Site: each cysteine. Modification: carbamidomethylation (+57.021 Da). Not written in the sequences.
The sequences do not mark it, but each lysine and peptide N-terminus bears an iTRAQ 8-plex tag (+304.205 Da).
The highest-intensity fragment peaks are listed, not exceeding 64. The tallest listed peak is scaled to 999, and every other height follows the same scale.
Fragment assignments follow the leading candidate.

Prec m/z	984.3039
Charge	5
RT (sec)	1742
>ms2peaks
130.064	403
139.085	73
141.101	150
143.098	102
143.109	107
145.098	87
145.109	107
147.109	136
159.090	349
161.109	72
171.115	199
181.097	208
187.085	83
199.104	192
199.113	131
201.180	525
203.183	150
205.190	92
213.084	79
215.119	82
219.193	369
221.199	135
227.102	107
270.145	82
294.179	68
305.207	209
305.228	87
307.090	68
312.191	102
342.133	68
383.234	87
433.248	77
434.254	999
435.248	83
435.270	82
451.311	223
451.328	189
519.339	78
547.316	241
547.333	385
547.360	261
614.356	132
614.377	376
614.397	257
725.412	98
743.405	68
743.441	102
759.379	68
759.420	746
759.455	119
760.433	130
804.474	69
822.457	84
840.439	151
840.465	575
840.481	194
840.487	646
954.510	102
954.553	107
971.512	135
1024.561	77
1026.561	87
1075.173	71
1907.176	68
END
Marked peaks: 451.31: y1 +K, 614.38: y2 +Y, 840.48: y4 +PE, 954.51: y5 +N, 434.25: b1 +E, 547.33: b2 +I, 759.42: b4 +PD, 971.51: b6 +PD, 1075.17: b20^3+, 725.41: y3-H2O, 822.46: y4-H2O, 519.34: a2, 270.15: int TAP, 294.18: int PTI-H2O, 312.19: int PTI, 159.09: imm W
Best match: EIPDPDAKKPEDWDDEEDGEWTAPTIANPEYK
Reliability: fairly confident
PTMs: only the fixed ones
Calculated monoisotopic mass: 4916.4591 Da
Precursor mass error: +4.9 ppm
Share of listed intensity explained: 35%
Bonds covered: 9 of 31
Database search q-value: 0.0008
Observed mass: 4916.483 Da
Order not fixed by the main ion series: P3-D4, P5-D6, A7-E20, W21-A27, P29-E30

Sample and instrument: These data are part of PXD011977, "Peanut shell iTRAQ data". The material is from Arachis hypogaea. The sample: run type: fraction series; material: shell; extract: high-pH reversed-phase peptide fraction; itraq channels: mixed treatment conditions. The protein sample was treated with trypsin for digestion. The measurements were made on TripleTOF 5600.